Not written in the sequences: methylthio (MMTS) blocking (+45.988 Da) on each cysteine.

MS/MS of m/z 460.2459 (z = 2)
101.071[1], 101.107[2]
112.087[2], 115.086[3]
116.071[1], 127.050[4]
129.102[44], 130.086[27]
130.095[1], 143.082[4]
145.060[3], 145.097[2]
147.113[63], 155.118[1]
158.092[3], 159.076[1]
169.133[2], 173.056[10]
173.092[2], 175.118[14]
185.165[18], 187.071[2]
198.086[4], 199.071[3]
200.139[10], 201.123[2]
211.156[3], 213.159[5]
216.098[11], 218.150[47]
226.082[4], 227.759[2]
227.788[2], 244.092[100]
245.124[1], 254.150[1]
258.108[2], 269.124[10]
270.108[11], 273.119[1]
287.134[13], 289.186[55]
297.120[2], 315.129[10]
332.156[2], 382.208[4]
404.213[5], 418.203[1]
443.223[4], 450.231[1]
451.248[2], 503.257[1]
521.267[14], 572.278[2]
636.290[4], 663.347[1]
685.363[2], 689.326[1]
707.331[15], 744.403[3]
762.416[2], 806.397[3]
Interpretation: IVADATSSR, 0.90
Mods: none; Formula: C37H66N12O15; Theoretical neutral mass: 918.4771 Da; Error: +0.2 ppm; Bond coverage: 6 of 8; Protein match: Isochorismatase domain-containing protein 1 (ISOC1, Q96CN7); Species: Homo sapiens; Precursor neutral mass: 918.477 Da; Cleavage: one end was not made by the enzyme
Peak identities: {"175.118": "y1", "450.231": "y4", "521.267": "y5", "636.290": "y6", "707.331": "y7", "806.397": "y8", "213.159": "b2", "158.092": "y1-17", "245.124": "y2-17", "332.156": "y3-17", "503.257": "y5-18", "689.326": "y7-18", "185.165": "a2", "112.087": "immonium R-17"}

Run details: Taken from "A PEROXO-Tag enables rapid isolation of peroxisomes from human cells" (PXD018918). The specimen is from Homo sapiens. Sample details: strain: HEK293T; material: whole-cell lysate; extract: none (whole-cell digest); pool: Control-PEROXO and HA-PEROXO cells combined, high pH fractionated. Digestion enzyme: trypsin. Which instrument? Q Exactive HF-X.